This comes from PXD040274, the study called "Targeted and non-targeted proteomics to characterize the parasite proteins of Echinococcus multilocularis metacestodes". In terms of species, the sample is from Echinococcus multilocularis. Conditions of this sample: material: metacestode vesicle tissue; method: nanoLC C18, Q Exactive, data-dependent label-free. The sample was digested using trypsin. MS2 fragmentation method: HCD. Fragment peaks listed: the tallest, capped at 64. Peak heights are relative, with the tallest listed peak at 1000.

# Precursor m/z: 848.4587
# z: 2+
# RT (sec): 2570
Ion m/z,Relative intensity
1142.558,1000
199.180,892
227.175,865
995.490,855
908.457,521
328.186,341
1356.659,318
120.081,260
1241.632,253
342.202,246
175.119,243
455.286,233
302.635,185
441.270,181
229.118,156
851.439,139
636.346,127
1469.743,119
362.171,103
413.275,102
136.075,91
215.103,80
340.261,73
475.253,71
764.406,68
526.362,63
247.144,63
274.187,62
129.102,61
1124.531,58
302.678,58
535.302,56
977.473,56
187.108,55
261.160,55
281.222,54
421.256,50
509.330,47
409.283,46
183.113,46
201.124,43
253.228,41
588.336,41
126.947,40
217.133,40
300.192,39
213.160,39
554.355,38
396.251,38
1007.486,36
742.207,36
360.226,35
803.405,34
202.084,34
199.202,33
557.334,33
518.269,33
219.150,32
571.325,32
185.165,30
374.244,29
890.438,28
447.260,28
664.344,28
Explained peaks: y1 +R at 175.119; y2 +V at 274.187; y3 +F at 421.256; y4 +N at 535.302; y5 +T at 636.346; y6 +Q at 764.406; y7 +S at 851.439; y8 +G at 908.457; y9 +S at 995.490; y10 +F at 1142.558; y11 +V at 1241.632; y12 +D at 1356.659; y13 +L at 1469.743; b2 +LL at 227.175; b3 +L at 340.261; b4 +D at 455.286; b5 +V at 554.355; y4-NH3 at 518.269; y9-H2O at 977.473; a2 at 199.180; a5 at 526.362; internal-DV-CO at 187.108; internal-LD-CO at 201.124; internal-DV at 215.103; internal-VF-CO at 219.150; internal-LD at 229.118; internal-VF at 247.144; internal-LDV at 328.186; internal-LLD at 342.202; internal-DVF at 362.171; internal-LLDV at 441.270; internal-LDVF at 475.253; Imm-F at 120.081
Proposed sequence: LLLDVFSGSQTNFVR - 0.99
Chemical formula: C77H122N20O23; Calculated monoisotopic mass: 1694.8992 Da; Organism: Echinococcus multilocularis; Residues the ladder does not order: none